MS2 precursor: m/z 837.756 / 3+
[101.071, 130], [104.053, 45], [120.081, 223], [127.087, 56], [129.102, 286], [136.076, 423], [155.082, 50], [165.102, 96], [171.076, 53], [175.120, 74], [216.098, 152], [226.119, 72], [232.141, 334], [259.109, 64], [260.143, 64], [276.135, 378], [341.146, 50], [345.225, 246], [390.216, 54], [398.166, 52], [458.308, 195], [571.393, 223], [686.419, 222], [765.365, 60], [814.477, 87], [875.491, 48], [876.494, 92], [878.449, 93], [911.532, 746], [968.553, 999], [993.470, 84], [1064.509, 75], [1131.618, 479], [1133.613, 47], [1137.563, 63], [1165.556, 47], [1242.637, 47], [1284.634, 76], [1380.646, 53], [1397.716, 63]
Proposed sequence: MKYDNLLDATSQYGPQDLLLGR
Match probability: 0.99
Modifications: none
Chemical formula: C110H175N29O36S
Intensity explained: 77%
Bond coverage: 16 of 21
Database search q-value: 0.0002
Protein's organism: Bacillus subtilis
Order not fixed by the main ion series: M1-K2, Y3-L6, S11-Q12
Fragment annotation:
[101.071, 130] immonium Q, [104.053, 45] immonium M, [120.081, 223] ?, [127.087, 56] GP-28 internal, [129.102, 286] ?, [136.076, 423] immonium Y, [155.082, 50] GP internal, [165.102, 96] ?, [171.076, 53] ?, [175.120, 74] y1, [216.098, 152] SQ internal, [226.119, 72] PQ internal, [232.141, 334] y2, [259.109, 64] ?, [260.143, 64] b2, [276.135, 378] ?, [341.146, 50] PQD internal, [345.225, 246] y3, [390.216, 54] ?, [398.166, 52] GPQD internal, [458.308, 195] y4, [571.393, 223] y5, [686.419, 222] y6, [765.365, 60] b6, [814.477, 87] y7, [875.491, 48] ?, [876.494, 92] ?, [878.449, 93] b7, [911.532, 746] y8, [968.553, 999] y9, [993.470, 84] b8, [1064.509, 75] b9, [1131.618, 479] y10, [1133.613, 47] ?, [1137.563, 63] a10, [1165.556, 47] b10, [1242.637, 47] ?, [1284.634, 76] ?, [1380.646, 53] b12, [1397.716, 63] ?

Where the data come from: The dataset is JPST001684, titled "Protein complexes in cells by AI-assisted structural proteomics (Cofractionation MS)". The specimen is from Bacillus subtilis subsp. subtilis str. 168. The enzyme used for digestion was trypsin. Measurements were performed with Q Exactive as the instrument.